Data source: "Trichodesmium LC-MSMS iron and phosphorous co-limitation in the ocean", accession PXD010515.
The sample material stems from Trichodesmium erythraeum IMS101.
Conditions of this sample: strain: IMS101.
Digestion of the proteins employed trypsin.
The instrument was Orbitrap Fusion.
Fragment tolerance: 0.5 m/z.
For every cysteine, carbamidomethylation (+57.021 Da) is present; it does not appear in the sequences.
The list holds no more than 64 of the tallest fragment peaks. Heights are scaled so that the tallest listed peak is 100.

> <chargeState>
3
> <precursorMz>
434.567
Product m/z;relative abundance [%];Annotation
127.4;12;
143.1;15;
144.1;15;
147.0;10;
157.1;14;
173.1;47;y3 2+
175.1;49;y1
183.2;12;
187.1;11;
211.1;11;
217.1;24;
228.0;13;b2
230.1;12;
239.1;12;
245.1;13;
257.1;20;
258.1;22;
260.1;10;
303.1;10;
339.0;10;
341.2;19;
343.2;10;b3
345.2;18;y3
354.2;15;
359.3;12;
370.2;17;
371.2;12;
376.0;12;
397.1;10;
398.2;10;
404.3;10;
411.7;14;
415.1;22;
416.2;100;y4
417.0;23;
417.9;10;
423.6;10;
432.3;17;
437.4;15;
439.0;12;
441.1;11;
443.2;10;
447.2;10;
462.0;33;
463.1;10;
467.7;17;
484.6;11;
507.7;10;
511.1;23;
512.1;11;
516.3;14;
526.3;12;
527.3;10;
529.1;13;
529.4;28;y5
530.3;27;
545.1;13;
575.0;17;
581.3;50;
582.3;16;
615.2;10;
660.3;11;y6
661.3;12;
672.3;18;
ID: LNDEVAMIAAVR, probability 0.99
Formula: C55H96N16O18S; Theoretical neutral mass: 1300.6809 Da; Share of listed intensity explained: 25%; Bonds covered: 7 of 11; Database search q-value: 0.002; Protein match: DUF561 domain-containing protein (Tery_4571, Q10W27); Taxon: Trichodesmium erythraeum; Observed mass: 1300.679 Da; Order not shown by the fragments: L1-N2, E4-A6, A10-V11